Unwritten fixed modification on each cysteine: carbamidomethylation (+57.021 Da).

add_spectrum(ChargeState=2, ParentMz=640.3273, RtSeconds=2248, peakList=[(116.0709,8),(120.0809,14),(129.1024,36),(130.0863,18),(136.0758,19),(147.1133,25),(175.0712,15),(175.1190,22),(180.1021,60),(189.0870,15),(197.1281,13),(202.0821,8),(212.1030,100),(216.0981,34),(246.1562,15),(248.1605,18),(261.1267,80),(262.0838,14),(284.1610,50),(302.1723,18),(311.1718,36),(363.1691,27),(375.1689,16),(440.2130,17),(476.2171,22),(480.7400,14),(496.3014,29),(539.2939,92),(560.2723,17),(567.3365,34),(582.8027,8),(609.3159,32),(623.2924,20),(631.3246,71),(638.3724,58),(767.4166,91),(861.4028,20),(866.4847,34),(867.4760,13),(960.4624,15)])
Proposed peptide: DSPNVEAAHLAR (confidence 0.90)
Modifications: none
Molecular formula: C53H86N18O19
Measured neutral mass: 1278.640 Da
Peak assignments: 175.0712 -> a2, 175.1190 -> y1, 212.1030 -> internal PN, 246.1562 -> y2, 311.1718 -> internal PNV, 440.2130 -> internal PNVE, 496.3014 -> y4, 539.2939 -> y10^2, 567.3365 -> y5, 631.3246 -> p-H2O^2, 638.3724 -> y6, 767.4166 -> y7, 866.4847 -> y8

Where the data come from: Species of origin: Homo sapiens. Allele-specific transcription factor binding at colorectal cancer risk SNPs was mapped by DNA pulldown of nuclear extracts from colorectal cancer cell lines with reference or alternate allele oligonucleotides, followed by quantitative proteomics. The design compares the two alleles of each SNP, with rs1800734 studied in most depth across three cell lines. Experimental condition: strain: COLO320. The peptides result from digestion with trypsin. These are HCD spectra.